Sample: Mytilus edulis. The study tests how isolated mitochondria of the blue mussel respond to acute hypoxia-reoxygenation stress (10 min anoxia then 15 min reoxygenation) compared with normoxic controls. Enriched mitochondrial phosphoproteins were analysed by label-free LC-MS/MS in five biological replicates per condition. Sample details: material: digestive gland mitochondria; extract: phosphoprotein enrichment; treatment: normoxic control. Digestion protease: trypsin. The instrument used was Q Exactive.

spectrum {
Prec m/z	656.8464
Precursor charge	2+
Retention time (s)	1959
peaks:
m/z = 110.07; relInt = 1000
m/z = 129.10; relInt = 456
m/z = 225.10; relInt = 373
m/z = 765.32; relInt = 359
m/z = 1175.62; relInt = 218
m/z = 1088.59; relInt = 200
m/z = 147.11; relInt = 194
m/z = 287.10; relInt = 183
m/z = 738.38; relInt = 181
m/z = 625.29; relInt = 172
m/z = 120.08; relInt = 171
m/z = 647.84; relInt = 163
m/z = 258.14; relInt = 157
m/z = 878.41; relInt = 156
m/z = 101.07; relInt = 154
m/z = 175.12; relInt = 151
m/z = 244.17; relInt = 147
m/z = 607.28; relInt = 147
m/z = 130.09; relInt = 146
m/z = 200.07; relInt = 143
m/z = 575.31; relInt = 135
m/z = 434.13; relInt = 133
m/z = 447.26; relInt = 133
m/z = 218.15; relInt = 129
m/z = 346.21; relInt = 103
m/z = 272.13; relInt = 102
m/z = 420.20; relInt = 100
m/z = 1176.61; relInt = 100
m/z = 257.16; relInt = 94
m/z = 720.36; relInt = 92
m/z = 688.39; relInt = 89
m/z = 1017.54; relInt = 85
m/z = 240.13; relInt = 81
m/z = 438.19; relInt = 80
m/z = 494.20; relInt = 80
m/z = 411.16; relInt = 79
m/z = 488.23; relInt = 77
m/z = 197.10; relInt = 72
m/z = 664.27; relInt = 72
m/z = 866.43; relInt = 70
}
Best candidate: HSADTIIQTAQK (prob. 0.99)
Modified residues: none; Chemical formula: C55H93N17O20; Explained intensity: 68%; Backbone bonds with an ion: 9 of 11; Source protein: NCKAP1 (MEDL_60441, A0A8S3UT88); Protein positions: 124-135; Species: Mytilus edulis; Neutral mass: 1311.678 Da
Fragment annotation:
immonium H 110.07
y1-H2O 129.10
b2 225.10
y11 1175.62
y10 1088.59
y1 147.11
b7 738.38
b6 625.29
precursor-H2O++ 647.84
y2-NH3 258.14
immonium Q 101.07
b6-H2O 607.28
y1-NH3 130.09
y5 575.31
y4 447.26
y3 346.21
y2-H2O 257.16
b7-H2O 720.36
y6 688.39
y9 1017.54
b5-H2O 494.20
b4 411.16
a2 197.10
b8 866.43